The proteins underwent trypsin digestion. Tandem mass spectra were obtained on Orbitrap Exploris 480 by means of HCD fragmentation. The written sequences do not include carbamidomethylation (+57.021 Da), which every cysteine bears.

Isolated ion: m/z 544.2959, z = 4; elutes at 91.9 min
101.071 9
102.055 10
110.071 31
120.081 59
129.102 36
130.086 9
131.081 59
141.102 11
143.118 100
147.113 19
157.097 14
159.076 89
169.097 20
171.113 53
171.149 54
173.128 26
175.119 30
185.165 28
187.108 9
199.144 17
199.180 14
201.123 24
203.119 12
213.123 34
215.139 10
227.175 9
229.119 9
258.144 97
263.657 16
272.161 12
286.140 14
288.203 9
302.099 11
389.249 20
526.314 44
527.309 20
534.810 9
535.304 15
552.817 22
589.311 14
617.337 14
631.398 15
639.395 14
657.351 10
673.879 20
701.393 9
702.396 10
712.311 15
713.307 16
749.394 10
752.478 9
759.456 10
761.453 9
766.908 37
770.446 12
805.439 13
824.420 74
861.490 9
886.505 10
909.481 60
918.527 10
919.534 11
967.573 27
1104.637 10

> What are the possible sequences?
SAVVGLDGEIEHGSALIHTLR (prob. 99%)

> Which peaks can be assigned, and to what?
102.06 E immonium, 110.07 H immonium, 129.10 internal VG-CO, 131.08 a2, 143.12 internal AV-CO, 157.10 internal VG, 159.08 b2, 171.11 internal AV, 171.15 internal VV-CO, 175.12 y1, 199.14 internal VV, 199.18 internal LI-CO, 201.12 internal LD-CO, 215.14 internal TL, 227.18 internal LI, 229.12 internal LD, 258.14 b3, 263.66 y4(2+), 272.16 internal SAL, 286.14 internal GLD, 288.20 y2, 302.10 internal DGE, 389.25 y3, 526.31 y4, 527.31 b6, 552.82 y10(2+), 617.34 y11(2+), 639.40 y5, 673.88 y12(2+), 752.48 y6, 766.91 y14(2+), 824.42 y15(2+), 909.48 y17(2+), 967.57 y9, 1104.64 y10

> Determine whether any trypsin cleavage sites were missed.
Missed sites: 0.

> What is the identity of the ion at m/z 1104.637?
For m/z 1104.637, the assignment is y10: the last 10 residues (HGSALIHTLR), charge 1+.

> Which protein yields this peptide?
Amino acid synthesis family protein (pRL100242, Q1M7R0, Rhizobium johnstonii), residues 84 to 104; the same sequence is also encoded elsewhere (other genes: 6).

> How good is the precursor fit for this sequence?
The deviation from the calculated m/z of 544.2946 is +2.5 ppm.